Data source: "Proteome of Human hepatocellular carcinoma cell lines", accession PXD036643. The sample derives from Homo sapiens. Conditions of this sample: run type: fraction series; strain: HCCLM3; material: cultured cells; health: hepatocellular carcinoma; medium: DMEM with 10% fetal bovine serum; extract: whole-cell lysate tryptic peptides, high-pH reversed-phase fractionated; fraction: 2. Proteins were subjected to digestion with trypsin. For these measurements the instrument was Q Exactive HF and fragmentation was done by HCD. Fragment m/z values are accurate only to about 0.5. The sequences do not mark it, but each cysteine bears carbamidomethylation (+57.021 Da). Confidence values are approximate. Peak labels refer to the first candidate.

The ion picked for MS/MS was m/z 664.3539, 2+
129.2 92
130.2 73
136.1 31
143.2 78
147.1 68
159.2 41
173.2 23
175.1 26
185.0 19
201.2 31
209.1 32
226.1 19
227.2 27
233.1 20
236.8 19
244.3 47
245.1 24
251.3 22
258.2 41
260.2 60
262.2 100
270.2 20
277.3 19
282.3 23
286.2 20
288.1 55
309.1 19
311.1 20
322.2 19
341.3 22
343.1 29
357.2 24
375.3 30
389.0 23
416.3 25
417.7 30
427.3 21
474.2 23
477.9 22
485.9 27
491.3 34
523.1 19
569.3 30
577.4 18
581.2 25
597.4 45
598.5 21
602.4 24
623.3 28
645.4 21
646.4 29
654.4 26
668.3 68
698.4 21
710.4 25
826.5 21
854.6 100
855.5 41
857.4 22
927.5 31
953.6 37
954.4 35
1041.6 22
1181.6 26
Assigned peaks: 175.1 (y1) | 375.3 (y3) | 201.2 (b2) | 288.1 (b3) | 416.3 (b4) | 953.6 (b8) | 577.4 (b10++) | 357.2 (y3-H2O) | 270.2 (b3-H2O) | 173.2 (a2) | 260.2 (a3) | 136.1 (Y immonium)
Top hit: EASKLYFNSLR (prob. 85%)
Modifications: none
Precursor error: +0.0 ppm
Backbone bonds with an ion: 5 of 10
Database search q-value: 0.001
Protein match: [Pyruvate dehydrogenase [acetyl-transferring]]-phosphatase 1, mitochondrial (PDP1, Q9P0J1)
Residues: 203-213
Measured neutral mass: 1326.693 Da